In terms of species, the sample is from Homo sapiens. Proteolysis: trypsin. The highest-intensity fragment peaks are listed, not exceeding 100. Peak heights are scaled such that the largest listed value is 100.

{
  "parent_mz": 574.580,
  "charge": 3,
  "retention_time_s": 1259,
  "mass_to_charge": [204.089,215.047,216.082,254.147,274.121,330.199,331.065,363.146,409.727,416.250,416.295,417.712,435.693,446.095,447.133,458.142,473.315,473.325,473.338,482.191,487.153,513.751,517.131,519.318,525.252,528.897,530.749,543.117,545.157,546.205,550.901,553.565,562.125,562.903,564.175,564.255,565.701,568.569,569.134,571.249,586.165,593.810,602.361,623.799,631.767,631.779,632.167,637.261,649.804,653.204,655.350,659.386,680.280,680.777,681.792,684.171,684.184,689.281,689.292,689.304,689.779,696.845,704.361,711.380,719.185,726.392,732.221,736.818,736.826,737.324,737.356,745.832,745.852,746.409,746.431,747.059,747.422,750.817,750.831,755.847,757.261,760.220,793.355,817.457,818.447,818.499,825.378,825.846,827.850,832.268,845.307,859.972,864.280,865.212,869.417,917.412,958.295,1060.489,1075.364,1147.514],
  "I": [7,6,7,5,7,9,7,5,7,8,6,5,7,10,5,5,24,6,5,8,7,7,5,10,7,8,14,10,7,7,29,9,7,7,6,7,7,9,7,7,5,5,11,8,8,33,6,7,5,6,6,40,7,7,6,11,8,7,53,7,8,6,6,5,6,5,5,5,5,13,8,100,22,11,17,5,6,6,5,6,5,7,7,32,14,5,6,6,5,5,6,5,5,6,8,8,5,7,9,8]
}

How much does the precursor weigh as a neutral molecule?
With 1.00728 as the proton mass, (m/z − 1.00728) × 3 = 1720.718 Da.

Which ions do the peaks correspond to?
y(13)++	745.832
y(12)++	689.292
y(6)	659.386
y(11)++	631.779
y(8)	817.457
y(14)+++	550.901
y(4)	473.315
y(9)++	530.749
y(13)-NH3++	737.324
y(5)	602.361
y(7)	746.409
int. DSY[Phospho]	446.095
p-H2O+++	568.569
y(6)++	330.199
y(10)	1147.514
y(9)	1060.489
int. C[Carbamidomethyl]L	274.121
y(12)-NH3++	680.777
y(12)-H2O++	680.280
y(3)	416.295
y(14)++	825.846
b(8)-H2O	958.295
y(13)-H2O++	736.826
int. DSY[Phospho]A	517.131

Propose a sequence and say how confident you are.
AC[Carbamidomethyl]LDDSY[Phospho]ASGEGLKR
Posterior probability: 99%